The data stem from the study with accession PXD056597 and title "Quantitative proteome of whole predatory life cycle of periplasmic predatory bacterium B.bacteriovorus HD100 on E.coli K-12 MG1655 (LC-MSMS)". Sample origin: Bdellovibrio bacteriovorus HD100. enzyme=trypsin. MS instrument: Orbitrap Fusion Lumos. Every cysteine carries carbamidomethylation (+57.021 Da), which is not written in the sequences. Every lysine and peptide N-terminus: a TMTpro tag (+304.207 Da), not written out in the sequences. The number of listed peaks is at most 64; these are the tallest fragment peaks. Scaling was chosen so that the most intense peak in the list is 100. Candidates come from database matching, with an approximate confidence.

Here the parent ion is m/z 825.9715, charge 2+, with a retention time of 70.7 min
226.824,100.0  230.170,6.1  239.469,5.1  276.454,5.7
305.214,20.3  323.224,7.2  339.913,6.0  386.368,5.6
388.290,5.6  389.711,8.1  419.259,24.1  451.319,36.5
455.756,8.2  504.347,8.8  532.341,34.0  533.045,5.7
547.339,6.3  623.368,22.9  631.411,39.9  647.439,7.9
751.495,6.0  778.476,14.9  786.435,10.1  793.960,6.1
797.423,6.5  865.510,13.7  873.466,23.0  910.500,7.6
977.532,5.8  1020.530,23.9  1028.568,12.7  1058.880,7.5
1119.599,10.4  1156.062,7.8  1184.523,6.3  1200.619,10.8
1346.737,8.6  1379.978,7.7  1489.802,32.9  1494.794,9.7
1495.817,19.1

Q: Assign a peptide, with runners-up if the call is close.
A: NLVFSYGDK
Match confidence: 99%
Other possibilities: -

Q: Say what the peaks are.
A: 451.319 = y1+, 623.368 = y3+, 786.435 = y4+, 873.466 = y5+, 1020.530 = y6+, 1119.599 = y7+, 419.259 = b1+, 532.341 = b2+, 631.411 = b3+, 778.476 = b4+, 865.510 = b5+, 1028.568 = b6+, 1200.619 = b8+, 504.347 = a2+, 305.214 = cleaved tag

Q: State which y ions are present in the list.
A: y1, y3, y4, y5, y6 and y7.

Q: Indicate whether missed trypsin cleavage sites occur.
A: Zero.